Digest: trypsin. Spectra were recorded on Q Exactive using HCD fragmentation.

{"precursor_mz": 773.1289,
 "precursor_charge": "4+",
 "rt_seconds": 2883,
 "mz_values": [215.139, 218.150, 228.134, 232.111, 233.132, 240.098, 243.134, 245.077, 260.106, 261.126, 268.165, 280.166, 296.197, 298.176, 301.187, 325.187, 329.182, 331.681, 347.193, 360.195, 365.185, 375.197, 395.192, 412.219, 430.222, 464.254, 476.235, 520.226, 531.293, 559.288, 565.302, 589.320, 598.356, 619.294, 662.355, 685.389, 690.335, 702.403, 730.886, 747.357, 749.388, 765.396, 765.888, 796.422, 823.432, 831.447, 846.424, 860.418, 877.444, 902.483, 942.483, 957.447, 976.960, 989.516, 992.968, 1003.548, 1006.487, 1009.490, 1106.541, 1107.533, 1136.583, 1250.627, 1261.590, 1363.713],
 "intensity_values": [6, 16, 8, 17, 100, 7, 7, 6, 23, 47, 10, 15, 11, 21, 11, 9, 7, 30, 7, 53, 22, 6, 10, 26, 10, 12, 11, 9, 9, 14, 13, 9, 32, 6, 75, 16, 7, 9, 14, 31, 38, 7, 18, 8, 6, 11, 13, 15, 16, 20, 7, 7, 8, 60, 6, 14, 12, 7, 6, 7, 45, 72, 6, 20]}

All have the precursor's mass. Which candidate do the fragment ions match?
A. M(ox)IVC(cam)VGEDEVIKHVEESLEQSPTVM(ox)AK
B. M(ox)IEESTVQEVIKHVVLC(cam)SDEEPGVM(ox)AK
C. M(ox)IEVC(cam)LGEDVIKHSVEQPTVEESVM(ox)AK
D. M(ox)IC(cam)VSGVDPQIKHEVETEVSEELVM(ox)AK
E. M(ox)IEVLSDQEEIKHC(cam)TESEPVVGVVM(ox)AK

A, that is, M(ox)IVC(cam)VGEDEVIKHVEESLEQSPTVM(ox)AK. The counts of b and y ions that match are 15 for A, 6 for B, 7 for C, 7 for D and 4 for E.

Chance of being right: 0.99
Peak labels:
internal LE-CO: 215.139
y(2): 218.150
internal VC(cam)-CO: 232.111
a(2): 233.132
internal LE: 243.134
internal ED: 245.077
internal VC(cam): 260.106
b(2): 261.126
internal PTV-H2O: 280.166
b(3)-CH4SO: 296.197
internal PTV: 298.176
y(3)-CH4SO: 301.187
y(6)^2+: 331.681
b(3): 360.195
y(3): 365.185
y(7)^2+: 375.197
y(8)-H2O^2+: 430.222
y(4): 464.254
b(4): 520.226
y(5): 565.302
y(6)-CH4SO: 598.356
b(5): 619.294
y(6): 662.355
y(7)-CH4SO: 685.389
y(7): 749.388
y(8)-NH3: 860.418
y(8): 877.444
y(9)-CH4SO: 942.483
b(17)-H2O^2+: 976.960
y(9): 1006.487
b(11): 1261.590